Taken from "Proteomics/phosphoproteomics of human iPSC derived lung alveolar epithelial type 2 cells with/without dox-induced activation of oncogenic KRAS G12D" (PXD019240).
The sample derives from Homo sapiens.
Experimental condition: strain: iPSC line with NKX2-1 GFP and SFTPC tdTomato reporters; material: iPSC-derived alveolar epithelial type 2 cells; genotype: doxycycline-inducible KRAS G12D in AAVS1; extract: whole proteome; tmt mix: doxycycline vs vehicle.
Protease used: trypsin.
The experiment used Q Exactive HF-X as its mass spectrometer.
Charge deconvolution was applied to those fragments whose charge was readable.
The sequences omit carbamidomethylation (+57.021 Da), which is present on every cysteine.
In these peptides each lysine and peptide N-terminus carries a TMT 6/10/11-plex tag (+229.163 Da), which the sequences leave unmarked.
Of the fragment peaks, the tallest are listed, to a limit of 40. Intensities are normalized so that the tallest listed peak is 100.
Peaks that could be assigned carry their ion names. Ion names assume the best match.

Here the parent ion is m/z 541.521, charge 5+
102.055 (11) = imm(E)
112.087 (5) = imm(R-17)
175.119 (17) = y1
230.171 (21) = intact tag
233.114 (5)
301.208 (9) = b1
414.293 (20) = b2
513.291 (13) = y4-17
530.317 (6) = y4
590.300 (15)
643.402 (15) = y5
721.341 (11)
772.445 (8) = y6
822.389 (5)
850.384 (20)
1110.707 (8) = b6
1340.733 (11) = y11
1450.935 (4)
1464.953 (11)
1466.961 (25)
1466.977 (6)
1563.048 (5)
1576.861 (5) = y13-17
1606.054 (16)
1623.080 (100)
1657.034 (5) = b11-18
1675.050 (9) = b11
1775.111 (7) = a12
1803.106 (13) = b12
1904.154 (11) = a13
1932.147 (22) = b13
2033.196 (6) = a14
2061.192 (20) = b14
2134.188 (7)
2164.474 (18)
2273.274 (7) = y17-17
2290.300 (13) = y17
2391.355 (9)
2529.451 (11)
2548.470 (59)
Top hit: ALPQNKPRPLTQEEIAQRR (0.99)
Mods: only the fixed ones
Formula: C112[13C]8H205N35[15N]2O33
Theoretical neutral mass: 2702.5710 Da
Share of listed intensity explained: 45%
Backbone bonds with an ion: 10 of 18
Protein: Elongation factor-like GTPase 1 (EFL1, Q7Z2Z2)
Location: 424-442
Species: Homo sapiens
Order not fixed by the main ion series: P3-K6, P7-R8, P9-T11, A16-R18